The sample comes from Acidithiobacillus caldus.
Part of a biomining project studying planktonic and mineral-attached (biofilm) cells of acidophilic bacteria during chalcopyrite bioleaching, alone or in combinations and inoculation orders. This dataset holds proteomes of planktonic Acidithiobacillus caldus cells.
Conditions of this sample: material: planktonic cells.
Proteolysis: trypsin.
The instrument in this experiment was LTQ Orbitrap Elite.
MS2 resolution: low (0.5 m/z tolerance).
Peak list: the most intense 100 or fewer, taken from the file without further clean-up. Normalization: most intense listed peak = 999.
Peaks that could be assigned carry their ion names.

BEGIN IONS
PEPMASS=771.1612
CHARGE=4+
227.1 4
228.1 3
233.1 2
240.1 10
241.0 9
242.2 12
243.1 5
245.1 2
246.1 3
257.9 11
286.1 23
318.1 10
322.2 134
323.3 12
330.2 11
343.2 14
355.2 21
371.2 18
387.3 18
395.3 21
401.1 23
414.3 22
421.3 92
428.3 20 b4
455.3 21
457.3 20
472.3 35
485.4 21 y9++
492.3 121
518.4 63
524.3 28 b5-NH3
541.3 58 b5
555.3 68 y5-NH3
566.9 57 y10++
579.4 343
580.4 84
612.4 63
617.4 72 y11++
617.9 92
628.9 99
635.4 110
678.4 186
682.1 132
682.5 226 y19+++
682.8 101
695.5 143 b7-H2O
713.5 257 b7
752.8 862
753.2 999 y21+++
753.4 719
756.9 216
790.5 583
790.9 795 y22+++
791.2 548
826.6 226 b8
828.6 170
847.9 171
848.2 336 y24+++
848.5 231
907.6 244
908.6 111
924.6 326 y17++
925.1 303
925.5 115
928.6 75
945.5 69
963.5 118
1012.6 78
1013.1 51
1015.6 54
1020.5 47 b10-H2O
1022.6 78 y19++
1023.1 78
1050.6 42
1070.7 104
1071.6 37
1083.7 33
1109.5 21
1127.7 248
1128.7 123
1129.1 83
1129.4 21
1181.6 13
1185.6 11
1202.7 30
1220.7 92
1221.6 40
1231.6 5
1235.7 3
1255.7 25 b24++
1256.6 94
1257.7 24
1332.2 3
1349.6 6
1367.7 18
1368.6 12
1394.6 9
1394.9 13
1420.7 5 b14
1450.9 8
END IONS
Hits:
1. GLEQIATLPDPVGEISDLTYRPSGIQVGR - probable, 90%
Mods: none | Chemical formula: C135H221N37O45 | Matched intensity: 33% | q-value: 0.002 | Observed mass: 3080.616 Da | Residues whose order the peaks leave open: G1-Q4, A6-T7, P9-D10, P11-V12, G13-E14, I15-L18, R21-G24, I25-R29